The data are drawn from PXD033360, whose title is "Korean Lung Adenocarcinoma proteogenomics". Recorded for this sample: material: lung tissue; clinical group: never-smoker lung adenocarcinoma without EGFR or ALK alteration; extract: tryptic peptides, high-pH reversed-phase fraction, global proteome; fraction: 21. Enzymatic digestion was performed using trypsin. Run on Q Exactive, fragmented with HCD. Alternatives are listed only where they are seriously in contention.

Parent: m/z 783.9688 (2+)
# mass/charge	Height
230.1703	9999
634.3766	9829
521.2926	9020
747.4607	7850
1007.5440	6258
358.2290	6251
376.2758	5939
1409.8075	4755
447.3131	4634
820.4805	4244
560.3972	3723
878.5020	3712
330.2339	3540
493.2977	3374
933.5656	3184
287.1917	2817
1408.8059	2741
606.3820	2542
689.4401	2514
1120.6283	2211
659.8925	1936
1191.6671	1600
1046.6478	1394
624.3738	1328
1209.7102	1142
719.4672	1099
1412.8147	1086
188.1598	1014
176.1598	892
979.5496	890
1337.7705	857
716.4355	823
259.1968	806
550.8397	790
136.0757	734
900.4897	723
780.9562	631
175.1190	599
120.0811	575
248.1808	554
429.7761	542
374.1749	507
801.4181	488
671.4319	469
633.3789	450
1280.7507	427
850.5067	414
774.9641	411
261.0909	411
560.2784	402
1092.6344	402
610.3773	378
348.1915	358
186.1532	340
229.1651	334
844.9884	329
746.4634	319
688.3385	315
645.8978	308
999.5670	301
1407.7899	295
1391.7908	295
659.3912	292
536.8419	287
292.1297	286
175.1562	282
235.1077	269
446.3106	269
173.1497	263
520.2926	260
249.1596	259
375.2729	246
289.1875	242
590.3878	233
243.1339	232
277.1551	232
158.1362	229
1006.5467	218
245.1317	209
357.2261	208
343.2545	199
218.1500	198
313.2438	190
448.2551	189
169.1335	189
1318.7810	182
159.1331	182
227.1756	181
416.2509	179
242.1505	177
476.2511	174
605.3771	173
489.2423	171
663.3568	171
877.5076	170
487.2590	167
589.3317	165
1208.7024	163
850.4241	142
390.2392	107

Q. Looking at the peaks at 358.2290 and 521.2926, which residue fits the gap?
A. Observed difference: 163.0636. Matching residue: tyrosine (Y). Residue mass: 163.0633.

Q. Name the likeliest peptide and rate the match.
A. (tmt)-GAYLLMELAK(tmt)
Conf.: firm, 99%

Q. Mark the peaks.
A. imm(Y) at 136.08; int LL at 227.18; intact tag at 230.17; int AY at 235.11; int EL at 243.13; int LM at 245.13; int YL-CO at 249.16; a1 at 259.20; int ME at 261.09; int YL at 277.16; b1 at 287.19; a2 at 330.23; int AYL at 348.19; b2 at 358.23; int LME at 374.17; y1 at 376.28; int YLL at 390.24; y2 at 447.31; int LLME at 487.26; a3 at 493.30; b3 at 521.29; y3 at 560.40; a4 at 606.38; b4 at 634.38; y4-H2O at 671.43; y4 at 689.44; a5 at 719.47; b5 at 747.46; parent-H2O++ at 774.96; y5 at 820.48; a6 at 850.51; b6 at 878.50; y6 at 933.57; a7 at 979.55; b7 at 1007.54; y7 at 1046.65; a8 at 1092.63; b8 at 1120.63; b9 at 1191.67; y8 at 1209.71; y9 at 1280.75

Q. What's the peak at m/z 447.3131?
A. m/z 447.3131 = y2; the last 2 residues (AK), charge 1+.

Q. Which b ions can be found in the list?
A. b1, b2, b3, b4, b5, b6, b7, b8 and b9.

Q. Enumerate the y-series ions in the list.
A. y1, y2, y3, y4, y5, y6, y7, y8 and y9.